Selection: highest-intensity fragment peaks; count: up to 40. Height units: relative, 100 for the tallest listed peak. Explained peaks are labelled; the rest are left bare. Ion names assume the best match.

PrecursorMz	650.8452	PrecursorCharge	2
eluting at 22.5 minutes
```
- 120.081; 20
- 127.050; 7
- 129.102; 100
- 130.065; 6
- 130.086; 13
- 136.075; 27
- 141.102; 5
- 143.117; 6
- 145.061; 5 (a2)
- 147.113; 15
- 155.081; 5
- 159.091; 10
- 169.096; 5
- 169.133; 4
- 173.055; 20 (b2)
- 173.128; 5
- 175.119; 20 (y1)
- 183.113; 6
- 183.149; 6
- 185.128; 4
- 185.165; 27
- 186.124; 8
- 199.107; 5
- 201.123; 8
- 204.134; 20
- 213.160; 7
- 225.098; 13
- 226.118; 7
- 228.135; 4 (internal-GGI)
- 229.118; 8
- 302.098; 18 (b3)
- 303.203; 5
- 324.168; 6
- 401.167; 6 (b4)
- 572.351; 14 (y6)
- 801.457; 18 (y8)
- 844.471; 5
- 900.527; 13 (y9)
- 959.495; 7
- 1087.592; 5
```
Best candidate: GDEVVTQGGILGR
Conf.: near certain
Modifications: none
Elemental formula: C54H93N17O20
Error: -1.9 ppm
Matched intensity: 24%
Backbone bonds with an ion: 6 of 12
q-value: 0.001
Precursor neutral mass: 1299.676 Da
Order taken from the database: G1-D2, T6-Q7, G8-G12

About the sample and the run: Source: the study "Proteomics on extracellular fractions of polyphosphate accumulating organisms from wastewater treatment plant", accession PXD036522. The sample: organism: polyphosphate accumulating organism enrichment (Ca. Accumulibacter, Dechloromonas); material: extracellular polymeric substances of enrichment biomass; treatment: 13C-acetate labelling; medium: mineral medium with acetate and yeast extract; setting: anaerobic-aerobic sequencing batch reactor, end of aerobic phase; extract: alkaline EPS extraction (0.1 M NaOH, 80 °C). The proteins had been digested by trypsin. Instrument: Q Exactive; fragmentation: HCD.